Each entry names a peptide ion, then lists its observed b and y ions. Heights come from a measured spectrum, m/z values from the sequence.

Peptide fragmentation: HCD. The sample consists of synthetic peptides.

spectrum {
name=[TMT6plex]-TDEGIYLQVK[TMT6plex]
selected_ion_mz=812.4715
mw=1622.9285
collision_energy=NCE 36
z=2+
#mass/charge, rel. int., Annotation
331.218, 21, b1
376.276, 100, y1
446.245, 75, b2
475.344, 52, y2
575.287, 36, b3
603.403, 45, y3
632.309, 46, b4
716.487, 39, y4
745.393, 68, b5
879.550, 47, y5
908.456, 62, b6
992.634, 8, y6
1021.540, 48, b7
1049.656, 26, y7
1149.599, 49, b8
1178.698, 27, y8
1248.667, 25, b9
1293.725, 14, y9
}

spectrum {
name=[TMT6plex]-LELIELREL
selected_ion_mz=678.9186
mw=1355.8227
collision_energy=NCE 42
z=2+
#mass/charge, rel. int., Annotation
132.102, 7, y1
261.145, 3, y2
343.254, 37, b1
417.246, 41, y3
472.297, 81, b2
530.330, 81, y4
548.850, 19, b7++
585.381, 100, b3
613.371, 5, b8++
659.372, 12, y5
698.465, 57, b4
772.456, 18, y6
827.508, 68, b5
885.540, 22, y7
940.592, 10, b6
1014.583, 20, y8
}

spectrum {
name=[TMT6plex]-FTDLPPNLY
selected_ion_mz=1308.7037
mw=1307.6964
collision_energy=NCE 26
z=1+
#mass/charge, rel. int., Annotation
377.239, 4, b1
478.286, 4, b2
506.261, 2, y4
593.313, 67, b3
603.314, 85, y5
706.397, 100, b4
716.398, 5, y6
803.450, 25, b5
932.472, 2, y8
1014.546, 16, b7
1127.630, 29, b8
}